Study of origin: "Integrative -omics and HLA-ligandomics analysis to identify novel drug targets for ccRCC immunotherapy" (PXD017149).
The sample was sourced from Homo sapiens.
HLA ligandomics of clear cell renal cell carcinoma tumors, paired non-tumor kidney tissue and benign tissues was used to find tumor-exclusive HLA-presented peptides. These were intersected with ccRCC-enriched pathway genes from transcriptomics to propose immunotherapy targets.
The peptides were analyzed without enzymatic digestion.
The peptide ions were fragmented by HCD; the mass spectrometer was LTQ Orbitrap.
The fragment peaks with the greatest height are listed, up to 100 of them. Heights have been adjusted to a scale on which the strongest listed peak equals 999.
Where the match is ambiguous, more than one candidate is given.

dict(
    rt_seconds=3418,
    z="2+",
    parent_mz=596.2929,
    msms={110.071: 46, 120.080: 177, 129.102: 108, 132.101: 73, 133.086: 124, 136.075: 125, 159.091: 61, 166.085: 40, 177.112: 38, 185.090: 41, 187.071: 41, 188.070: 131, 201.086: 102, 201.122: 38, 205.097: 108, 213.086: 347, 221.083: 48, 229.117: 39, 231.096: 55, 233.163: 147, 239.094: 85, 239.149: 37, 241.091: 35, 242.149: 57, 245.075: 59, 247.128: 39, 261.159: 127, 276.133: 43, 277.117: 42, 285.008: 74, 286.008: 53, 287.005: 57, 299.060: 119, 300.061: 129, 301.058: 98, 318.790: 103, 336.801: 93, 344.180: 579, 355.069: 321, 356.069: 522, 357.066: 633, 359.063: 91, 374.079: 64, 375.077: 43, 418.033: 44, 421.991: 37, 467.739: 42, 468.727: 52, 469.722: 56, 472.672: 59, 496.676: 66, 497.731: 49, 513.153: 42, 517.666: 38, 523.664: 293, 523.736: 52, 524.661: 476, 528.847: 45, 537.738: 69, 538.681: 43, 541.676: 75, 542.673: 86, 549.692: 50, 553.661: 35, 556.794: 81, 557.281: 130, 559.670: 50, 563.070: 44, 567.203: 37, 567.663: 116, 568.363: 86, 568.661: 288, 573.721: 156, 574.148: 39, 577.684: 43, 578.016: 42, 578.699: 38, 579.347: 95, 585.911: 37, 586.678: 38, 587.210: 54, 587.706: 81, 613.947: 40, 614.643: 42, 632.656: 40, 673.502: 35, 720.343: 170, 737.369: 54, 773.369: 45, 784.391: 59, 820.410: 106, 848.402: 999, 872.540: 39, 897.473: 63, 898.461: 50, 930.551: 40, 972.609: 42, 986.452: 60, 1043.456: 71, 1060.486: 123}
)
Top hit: VRWDYQPDI
Assignment confidence: very strong, 99%
Error: -0.7 ppm
Matched intensity: 24%
Backbone bonds with an ion: 5 of 8
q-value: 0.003
Order not fixed by the main ion series: V1-D4
Fragment annotation: [(132.10, "y1"), (136.08, "Y immonium"), (159.09, "W immonium"), (229.12, "y2-H2O"), (239.15, "b2-NH3"), (247.13, "y2"), (344.18, "y3"), (557.28, "b4"), (720.34, "b5"), (820.41, "a6"), (848.40, "b6"), (1043.46, "b8-NH3"), (1060.49, "b8")]